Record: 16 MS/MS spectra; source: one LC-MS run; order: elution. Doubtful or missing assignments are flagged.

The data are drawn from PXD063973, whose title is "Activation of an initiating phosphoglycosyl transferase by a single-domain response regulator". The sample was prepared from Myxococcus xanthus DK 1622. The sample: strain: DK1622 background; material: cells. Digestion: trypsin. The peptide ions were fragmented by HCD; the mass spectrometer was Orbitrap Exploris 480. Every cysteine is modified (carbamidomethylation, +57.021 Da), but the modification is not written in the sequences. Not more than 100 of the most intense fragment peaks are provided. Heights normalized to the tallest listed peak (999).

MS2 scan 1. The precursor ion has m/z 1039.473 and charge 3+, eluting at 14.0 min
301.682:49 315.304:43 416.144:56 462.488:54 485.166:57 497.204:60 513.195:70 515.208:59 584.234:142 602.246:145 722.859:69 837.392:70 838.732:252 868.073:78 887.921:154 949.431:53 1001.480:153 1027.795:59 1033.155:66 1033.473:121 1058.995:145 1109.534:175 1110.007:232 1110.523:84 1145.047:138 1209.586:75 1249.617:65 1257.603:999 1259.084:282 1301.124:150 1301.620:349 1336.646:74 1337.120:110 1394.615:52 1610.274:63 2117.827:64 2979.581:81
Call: VDGGDASPQATDGAVTNDSRPATTDEAAAQAR via the M+1 peak [80%]; else VDGGDASPQ[Deamidated]ATDGAVTNDSRPATTDEAAAQAR [10%]
A deamidated peptide is hard to tell from a heavier isotope of the unmodified one.
Explained peaks (top candidate): {"497.204": "b6-18", "515.208": "b6", "584.234": "b7-18", "602.246": "b7", "722.859": "y14^2", "837.392": "y16^2", "887.921": "y17^2", "1001.480": "y20^2", "1033.155": "parent-18^3", "1033.473": "y10", "1058.995": "y21^2", "1109.534": "y22^2", "1145.047": "y23^2", "1257.603": "y25^2", "1301.124": "y26^2", "1301.620": "y26^2 M+1", "1336.646": "y27^2"}

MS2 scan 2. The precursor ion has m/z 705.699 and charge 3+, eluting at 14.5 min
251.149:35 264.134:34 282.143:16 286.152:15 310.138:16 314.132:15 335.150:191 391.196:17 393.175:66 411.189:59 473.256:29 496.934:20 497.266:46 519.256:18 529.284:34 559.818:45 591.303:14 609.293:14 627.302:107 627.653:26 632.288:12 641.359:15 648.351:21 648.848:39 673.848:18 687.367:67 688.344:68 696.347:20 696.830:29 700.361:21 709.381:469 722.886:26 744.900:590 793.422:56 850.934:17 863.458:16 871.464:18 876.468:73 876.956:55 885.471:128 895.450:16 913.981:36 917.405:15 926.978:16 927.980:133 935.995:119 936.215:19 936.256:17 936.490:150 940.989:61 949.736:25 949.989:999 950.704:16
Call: TPRPRPVVSQPSDAPPSEPT [90%]
Explained peaks: {"264.134": "PPS-18 internal", "282.143": "PPS internal", "411.189": "PPSE internal", "559.818": "b10^2", "609.293": "y6-18", "627.302": "y6", "709.381": "b13^2", "744.900": "b14^2", "793.422": "b15^2", "876.468": "b17-18^2", "876.956": "b17-17^2", "885.471": "b17^2", "940.989": "b18-18^2", "949.989": "b18^2"}

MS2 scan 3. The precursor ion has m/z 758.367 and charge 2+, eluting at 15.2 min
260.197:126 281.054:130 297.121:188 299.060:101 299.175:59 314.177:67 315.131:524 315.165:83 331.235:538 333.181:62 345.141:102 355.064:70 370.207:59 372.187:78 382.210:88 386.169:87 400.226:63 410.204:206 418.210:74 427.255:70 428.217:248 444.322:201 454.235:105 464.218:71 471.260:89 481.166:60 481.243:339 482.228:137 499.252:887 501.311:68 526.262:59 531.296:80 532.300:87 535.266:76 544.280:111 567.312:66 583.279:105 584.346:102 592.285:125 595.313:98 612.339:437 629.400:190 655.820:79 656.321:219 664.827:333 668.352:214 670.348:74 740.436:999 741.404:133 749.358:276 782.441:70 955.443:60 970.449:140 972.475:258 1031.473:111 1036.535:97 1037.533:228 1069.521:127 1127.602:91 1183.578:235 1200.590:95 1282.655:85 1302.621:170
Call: NVGTLDKEDPNVGTG [75%]
Explained peaks: {"315.165": "y4-18", "333.181": "y4", "372.187": "b4", "526.262": "y6-18", "535.266": "b10^2", "544.280": "y6", "583.279": "b6-17", "592.285": "b11^2", "749.358": "parent-18^2", "955.443": "b9-17", "972.475": "b9", "1031.473": "y10", "1069.521": "b10", "1183.578": "b11", "1282.655": "b12", "1302.621": "y13"}

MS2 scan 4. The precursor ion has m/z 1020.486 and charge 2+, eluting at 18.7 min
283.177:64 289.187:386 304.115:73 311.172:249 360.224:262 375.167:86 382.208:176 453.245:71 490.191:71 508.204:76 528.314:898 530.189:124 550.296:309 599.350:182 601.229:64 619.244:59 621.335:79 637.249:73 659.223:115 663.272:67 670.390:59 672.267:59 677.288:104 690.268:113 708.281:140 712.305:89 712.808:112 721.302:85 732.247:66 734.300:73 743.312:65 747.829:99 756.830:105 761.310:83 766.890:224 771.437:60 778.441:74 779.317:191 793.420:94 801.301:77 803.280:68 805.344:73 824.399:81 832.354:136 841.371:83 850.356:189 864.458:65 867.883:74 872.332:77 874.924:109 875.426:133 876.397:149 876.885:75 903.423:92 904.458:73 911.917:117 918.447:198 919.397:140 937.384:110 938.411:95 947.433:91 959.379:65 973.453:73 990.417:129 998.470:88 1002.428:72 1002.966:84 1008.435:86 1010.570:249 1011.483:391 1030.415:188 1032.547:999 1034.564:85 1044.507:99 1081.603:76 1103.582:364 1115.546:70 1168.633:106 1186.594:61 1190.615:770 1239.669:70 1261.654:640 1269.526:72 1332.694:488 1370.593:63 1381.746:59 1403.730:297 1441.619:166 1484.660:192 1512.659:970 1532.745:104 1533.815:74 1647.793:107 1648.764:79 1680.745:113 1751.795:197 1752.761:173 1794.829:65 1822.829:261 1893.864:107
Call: not identified

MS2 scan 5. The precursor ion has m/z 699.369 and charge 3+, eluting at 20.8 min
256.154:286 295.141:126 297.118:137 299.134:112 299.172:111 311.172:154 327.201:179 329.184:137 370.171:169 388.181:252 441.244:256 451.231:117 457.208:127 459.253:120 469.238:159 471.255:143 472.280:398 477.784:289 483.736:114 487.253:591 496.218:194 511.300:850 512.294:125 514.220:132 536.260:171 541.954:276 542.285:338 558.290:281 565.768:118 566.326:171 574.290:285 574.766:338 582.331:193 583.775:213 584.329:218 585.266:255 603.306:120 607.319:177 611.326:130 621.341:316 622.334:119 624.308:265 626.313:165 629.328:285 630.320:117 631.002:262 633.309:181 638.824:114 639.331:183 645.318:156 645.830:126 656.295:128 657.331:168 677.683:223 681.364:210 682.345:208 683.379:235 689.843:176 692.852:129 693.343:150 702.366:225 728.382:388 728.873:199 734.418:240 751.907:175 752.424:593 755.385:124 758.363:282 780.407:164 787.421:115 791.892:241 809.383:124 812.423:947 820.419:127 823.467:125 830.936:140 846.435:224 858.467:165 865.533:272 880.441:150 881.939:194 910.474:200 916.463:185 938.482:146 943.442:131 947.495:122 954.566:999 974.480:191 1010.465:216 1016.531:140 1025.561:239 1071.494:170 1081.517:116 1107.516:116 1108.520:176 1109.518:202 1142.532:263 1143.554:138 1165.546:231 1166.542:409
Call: ASTQVAAEGQQAPTKNPTLLA [99%]
Explained peaks: {"299.172": "QVA internal", "311.172": "TQV-18 internal", "327.201": "PTK internal", "329.184": "TQV internal", "370.171": "b4-18", "388.181": "b4", "441.244": "PTKN internal", "459.253": "a5", "469.238": "b5-18", "477.784": "y9^2", "487.253": "b5", "558.290": "b6", "611.326": "b7-18", "629.328": "b7", "758.363": "b8", "791.892": "b16^2", "881.939": "b18-18^2", "910.474": "y18-17^2", "938.482": "b19-18^2", "943.442": "b10", "947.495": "b19^2", "954.566": "y9", "1071.494": "b11", "1142.532": "b12"}

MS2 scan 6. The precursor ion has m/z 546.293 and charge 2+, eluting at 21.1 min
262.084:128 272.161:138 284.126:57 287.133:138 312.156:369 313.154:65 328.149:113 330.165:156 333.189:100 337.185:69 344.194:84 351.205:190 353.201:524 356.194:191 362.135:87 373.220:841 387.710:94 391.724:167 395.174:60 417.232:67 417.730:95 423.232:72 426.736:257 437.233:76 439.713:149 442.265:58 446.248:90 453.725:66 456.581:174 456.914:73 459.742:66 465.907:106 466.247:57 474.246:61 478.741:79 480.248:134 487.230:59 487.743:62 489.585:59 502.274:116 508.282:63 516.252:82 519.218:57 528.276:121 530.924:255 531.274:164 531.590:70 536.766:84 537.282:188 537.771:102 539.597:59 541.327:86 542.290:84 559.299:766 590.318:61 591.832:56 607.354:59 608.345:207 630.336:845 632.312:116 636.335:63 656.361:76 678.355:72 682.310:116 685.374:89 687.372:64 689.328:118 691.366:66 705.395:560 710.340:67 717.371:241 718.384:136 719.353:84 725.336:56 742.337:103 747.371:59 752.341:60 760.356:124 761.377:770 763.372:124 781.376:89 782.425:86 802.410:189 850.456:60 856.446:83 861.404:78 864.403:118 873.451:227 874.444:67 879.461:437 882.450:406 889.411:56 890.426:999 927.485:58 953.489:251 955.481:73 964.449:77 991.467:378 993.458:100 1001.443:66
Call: TCKELGIATV [75%]
Explained peaks: {"262.084": "b2", "272.161": "y3-18", "437.233": "b8^2", "442.265": "y5-18", "478.741": "b9-18^2", "487.743": "b9^2", "519.218": "b4", "537.282": "parent-18^2", "537.771": "parent-17^2", "632.312": "b5", "689.328": "b6", "802.410": "b7", "873.451": "b8"}

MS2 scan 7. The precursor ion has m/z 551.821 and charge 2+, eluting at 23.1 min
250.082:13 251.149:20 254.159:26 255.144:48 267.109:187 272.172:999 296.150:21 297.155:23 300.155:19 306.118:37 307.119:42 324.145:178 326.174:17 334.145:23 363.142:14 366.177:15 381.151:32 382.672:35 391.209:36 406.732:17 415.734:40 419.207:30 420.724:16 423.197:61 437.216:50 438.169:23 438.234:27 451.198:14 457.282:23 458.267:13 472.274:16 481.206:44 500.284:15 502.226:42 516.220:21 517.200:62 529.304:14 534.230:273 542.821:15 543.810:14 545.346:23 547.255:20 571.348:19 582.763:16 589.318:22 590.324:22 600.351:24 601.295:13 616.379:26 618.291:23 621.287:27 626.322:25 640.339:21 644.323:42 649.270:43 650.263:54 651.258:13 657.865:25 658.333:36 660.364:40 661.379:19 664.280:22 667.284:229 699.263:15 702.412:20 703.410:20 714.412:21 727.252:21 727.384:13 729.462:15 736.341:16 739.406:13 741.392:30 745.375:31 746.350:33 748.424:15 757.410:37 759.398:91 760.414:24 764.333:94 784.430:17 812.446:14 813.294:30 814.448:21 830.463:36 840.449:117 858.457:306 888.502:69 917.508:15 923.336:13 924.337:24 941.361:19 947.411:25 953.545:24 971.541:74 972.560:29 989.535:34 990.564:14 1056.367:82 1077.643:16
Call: LTGEKETVLL [99%]
Explained peaks: {"420.724": "b8-18^2", "529.304": "b5", "542.821": "parent-18^2", "640.339": "b6-18", "658.333": "b6", "741.392": "b7-18", "759.398": "b7", "814.448": "y7-17", "830.463": "a8", "840.449": "b8-18", "858.457": "b8", "888.502": "y8", "953.545": "b9-18", "971.541": "b9", "989.535": "y9"}

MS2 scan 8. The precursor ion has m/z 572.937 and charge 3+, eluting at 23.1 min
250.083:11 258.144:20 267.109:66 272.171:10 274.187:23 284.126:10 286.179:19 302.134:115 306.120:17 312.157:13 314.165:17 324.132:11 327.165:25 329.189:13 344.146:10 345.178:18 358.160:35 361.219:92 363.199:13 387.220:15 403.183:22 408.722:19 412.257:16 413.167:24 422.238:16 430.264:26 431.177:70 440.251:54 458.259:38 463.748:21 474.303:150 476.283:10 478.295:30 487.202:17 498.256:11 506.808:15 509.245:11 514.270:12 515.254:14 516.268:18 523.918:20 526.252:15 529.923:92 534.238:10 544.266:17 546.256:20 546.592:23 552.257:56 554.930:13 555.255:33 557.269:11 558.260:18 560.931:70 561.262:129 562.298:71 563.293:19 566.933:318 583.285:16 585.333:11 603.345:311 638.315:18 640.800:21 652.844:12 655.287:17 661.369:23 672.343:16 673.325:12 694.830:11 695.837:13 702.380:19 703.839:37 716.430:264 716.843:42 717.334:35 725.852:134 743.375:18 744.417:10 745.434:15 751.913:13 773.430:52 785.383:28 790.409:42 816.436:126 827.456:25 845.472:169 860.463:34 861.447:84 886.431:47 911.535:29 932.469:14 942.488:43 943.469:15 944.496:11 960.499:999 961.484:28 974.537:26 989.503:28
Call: no confident match

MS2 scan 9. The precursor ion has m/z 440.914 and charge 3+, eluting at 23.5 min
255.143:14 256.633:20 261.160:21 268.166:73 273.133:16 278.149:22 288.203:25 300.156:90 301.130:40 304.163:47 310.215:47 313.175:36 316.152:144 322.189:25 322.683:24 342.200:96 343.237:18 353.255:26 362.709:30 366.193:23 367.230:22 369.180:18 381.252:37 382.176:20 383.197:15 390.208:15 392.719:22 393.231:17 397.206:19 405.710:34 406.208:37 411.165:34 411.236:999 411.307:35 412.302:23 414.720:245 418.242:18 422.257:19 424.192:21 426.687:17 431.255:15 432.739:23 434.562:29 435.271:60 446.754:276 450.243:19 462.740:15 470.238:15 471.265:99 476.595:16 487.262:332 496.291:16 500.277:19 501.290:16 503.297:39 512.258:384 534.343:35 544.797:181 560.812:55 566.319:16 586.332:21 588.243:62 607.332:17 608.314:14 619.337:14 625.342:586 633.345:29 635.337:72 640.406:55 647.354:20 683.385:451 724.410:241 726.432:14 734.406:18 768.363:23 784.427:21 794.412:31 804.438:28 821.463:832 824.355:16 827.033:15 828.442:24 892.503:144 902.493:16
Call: SLDLAPVIAHER [99%]
Explained peaks: {"256.633": "y4^2", "268.166": "APV internal", "300.156": "DLA internal", "304.163": "y2", "310.215": "PVI internal", "313.175": "y5^2", "316.152": "b3", "322.189": "IAH internal", "362.709": "y6^2", "381.252": "LAPV internal", "397.206": "DLAP internal", "411.236": "y7^2", "424.192": "y3-17", "446.754": "y8^2", "500.277": "b5", "503.297": "y9^2", "512.258": "y4", "560.812": "y10^2", "607.332": "y5-18", "608.314": "y5-17", "625.342": "y5", "647.354": "PVIAHE internal", "724.410": "y6", "804.438": "y7-17", "821.463": "y7", "892.503": "y8"}

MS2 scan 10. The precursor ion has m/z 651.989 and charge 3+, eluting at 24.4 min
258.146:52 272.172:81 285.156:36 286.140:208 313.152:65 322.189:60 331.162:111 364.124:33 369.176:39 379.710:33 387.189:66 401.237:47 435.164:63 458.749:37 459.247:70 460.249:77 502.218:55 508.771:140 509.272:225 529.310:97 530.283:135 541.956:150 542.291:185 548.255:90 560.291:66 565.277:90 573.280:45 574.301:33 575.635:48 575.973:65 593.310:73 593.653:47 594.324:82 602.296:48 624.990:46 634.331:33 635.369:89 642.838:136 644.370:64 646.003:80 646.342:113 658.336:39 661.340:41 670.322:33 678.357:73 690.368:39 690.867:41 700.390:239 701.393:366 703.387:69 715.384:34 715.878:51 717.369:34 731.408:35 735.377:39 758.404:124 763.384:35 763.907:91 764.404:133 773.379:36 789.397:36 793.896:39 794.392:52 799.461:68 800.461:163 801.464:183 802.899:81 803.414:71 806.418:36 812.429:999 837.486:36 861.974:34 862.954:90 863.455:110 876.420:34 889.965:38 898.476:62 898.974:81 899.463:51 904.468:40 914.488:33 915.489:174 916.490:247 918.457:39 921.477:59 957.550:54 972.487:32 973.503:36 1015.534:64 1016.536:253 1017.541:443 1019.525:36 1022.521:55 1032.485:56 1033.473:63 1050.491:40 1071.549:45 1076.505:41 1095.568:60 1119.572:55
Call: QHDALLGAEDPKLSEM[Oxidation]AL [85%]
Explained peaks: {"364.124": "b3-17", "435.164": "b4-17", "548.255": "b5-17", "565.277": "b5", "661.340": "b6-17", "678.357": "b6", "717.369": "b7-18", "735.377": "b7", "789.397": "b8-17", "793.896": "b15-18^2", "794.392": "b15-17^2", "802.899": "b15^2", "806.418": "b8", "876.420": "b16^2", "904.468": "y8", "1019.525": "y9", "1032.485": "b10-18", "1033.473": "b10-17", "1050.491": "b10"}

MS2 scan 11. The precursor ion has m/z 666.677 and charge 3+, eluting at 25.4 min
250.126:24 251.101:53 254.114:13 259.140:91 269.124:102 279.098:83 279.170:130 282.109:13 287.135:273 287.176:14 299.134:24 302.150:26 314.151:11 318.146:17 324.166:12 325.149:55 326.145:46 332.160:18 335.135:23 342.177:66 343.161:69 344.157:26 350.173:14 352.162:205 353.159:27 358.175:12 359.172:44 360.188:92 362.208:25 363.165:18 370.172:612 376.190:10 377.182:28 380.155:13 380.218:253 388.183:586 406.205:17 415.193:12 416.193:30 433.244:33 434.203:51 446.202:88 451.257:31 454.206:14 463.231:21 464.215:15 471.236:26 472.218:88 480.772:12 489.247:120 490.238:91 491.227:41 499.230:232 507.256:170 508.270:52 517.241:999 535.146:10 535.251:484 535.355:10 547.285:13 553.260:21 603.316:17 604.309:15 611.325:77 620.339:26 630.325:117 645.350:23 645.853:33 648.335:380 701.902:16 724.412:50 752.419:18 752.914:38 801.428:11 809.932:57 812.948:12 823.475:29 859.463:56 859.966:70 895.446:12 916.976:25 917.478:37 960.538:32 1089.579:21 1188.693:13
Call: YDVDTITVEHVLPQNPR via the M+2 peak [90%]
Explained peaks: {"251.101": "a2", "279.098": "b2", "350.173": "a3", "480.772": "y8^2", "611.325": "y5", "645.350": "y11^2", "645.853": "y11^2 M+1", "701.902": "y12^2", "724.412": "y6", "752.419": "y13^2", "752.914": "y13^2 M+1", "809.932": "y14^2", "823.475": "y7", "859.463": "y15^2", "859.966": "y15^2 M+1", "916.976": "y16^2", "917.478": "y16^2 M+1", "960.538": "y8", "1089.579": "y9"}

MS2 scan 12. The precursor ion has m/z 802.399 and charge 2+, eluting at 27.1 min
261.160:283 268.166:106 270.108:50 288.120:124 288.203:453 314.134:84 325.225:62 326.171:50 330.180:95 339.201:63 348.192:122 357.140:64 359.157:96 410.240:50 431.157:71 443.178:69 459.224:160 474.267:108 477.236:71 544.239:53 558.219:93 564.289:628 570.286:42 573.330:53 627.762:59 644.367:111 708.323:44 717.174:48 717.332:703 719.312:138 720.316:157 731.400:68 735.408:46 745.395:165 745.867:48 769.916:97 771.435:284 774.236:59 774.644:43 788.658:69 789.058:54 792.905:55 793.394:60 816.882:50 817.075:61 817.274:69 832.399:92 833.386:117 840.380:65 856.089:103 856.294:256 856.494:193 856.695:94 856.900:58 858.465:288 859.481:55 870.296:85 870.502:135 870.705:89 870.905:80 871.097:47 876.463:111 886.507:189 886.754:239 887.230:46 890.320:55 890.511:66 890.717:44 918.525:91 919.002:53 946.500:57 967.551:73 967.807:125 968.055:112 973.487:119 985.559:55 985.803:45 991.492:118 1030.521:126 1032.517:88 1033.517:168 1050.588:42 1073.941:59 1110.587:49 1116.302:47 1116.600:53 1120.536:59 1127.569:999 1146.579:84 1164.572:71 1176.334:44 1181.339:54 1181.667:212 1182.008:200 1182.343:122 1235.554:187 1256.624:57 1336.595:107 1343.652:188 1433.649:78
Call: FLSEPGN[Deamidated]SPLTGDLR [99%]
Explained peaks: {"261.160": "b2", "270.108": "PGN[Deamidated] internal", "288.203": "y2", "314.134": "SEP internal", "330.180": "b3-18", "348.192": "b3", "357.140": "PGN[Deamidated]S internal", "459.224": "b4-18", "477.236": "b4", "564.289": "y11^2", "771.435": "y7", "793.394": "parent-18^2", "858.465": "y8", "973.487": "y9", "1030.521": "y10", "1127.569": "y11", "1256.624": "y12", "1343.652": "y13"}

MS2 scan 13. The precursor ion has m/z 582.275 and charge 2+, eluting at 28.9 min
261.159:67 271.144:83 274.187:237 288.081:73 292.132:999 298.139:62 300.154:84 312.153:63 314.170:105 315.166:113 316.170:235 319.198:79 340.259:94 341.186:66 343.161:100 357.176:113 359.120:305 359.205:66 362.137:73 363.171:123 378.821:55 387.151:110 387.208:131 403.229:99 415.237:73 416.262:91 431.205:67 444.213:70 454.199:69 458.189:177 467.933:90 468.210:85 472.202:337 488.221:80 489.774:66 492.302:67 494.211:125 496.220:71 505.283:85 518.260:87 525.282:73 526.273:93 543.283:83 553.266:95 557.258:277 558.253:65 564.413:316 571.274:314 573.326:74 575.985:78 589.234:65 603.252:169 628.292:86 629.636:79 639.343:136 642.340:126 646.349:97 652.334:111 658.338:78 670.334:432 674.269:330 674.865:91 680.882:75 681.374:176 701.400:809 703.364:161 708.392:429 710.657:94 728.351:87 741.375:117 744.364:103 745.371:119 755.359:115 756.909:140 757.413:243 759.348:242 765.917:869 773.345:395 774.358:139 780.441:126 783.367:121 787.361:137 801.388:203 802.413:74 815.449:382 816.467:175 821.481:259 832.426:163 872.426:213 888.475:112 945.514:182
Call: VVDGDAIMAIC [98%]
Explained peaks: {"292.132": "y2", "314.170": "b3", "363.171": "y3", "468.210": "b5-18", "494.211": "y4", "557.258": "b6", "652.334": "b7-18", "670.334": "b7", "783.367": "b8-18", "801.388": "b8", "872.426": "b9"}

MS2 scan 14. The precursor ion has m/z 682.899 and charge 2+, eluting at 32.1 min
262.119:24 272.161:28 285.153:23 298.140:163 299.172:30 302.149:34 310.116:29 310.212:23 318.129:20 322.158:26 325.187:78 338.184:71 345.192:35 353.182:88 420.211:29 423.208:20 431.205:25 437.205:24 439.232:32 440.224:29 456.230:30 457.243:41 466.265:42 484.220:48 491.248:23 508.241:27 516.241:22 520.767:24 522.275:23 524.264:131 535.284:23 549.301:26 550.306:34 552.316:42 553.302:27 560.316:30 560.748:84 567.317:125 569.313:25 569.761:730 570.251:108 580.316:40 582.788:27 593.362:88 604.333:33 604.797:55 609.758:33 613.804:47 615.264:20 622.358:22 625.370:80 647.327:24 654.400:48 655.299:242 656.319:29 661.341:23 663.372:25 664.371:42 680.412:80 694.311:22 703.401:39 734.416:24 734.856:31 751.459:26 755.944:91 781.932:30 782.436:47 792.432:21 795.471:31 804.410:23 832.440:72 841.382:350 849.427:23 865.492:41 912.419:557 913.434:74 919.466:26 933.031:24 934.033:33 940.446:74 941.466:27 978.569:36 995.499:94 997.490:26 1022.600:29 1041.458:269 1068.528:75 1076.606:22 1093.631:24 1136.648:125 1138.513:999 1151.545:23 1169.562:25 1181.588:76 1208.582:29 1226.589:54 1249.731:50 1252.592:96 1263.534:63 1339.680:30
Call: SALNALKGPLGNLP [75%]
Explained peaks: {"272.161": "b3", "325.187": "y3-18", "439.232": "b5-18", "457.243": "b5", "552.316": "b6-18", "553.302": "b6-17", "560.316": "b12-17^2", "625.370": "b13^2", "680.412": "b7-18", "795.471": "y8", "1022.600": "b11", "1076.606": "y11-17", "1093.631": "y11", "1136.648": "b12", "1249.731": "b13"}

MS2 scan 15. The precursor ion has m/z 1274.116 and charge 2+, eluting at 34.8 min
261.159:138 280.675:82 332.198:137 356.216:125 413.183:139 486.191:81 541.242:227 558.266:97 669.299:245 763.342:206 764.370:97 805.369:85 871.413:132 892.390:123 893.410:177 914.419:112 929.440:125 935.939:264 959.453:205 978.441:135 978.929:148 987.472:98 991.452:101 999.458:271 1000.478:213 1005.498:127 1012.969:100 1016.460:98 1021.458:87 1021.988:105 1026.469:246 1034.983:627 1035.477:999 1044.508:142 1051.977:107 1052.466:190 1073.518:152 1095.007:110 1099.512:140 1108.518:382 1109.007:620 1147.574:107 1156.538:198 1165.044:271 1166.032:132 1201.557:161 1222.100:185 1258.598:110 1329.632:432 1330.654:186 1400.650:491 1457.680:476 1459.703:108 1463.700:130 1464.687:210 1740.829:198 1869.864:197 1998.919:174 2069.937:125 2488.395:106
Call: IEGNPDHPVNQGAAGPWEQAFLLS [99%]
Explained peaks: {"261.159": "FL internal", "332.198": "AFL internal", "413.183": "PWE internal", "541.242": "PWEQ internal", "763.342": "b7", "959.453": "b9", "999.458": "b19^2", "1026.469": "b20-17^2", "1034.983": "b20^2", "1035.477": "b20^2 M+1", "1073.518": "b10", "1099.512": "b21-18^2", "1108.518": "b21^2", "1147.574": "y10", "1156.538": "b22-17^2", "1165.044": "b22^2", "1201.557": "b11", "1258.598": "b12", "1329.632": "b13", "1400.650": "b14", "1457.680": "b15", "1740.829": "b17", "1869.864": "b18"}

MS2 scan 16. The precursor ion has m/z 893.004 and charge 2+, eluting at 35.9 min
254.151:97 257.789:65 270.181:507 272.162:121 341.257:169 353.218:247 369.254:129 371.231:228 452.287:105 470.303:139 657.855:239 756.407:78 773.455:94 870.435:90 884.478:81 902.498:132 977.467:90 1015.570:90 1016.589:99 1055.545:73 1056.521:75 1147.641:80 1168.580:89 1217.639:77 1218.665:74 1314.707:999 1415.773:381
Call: VVAVTPAMLEGSALNALK via the M+1 peak [90%]
Explained peaks: {"254.151": "AVT-18 internal", "270.181": "b3", "272.162": "AVT internal", "341.257": "a4", "369.254": "b4", "371.231": "VAVT internal", "452.287": "b5-18", "470.303": "b5", "657.855": "y13^2", "773.455": "y8", "884.478": "y9-18", "902.498": "y9", "1015.570": "y10", "1217.639": "y12", "1314.707": "y13", "1415.773": "y14"}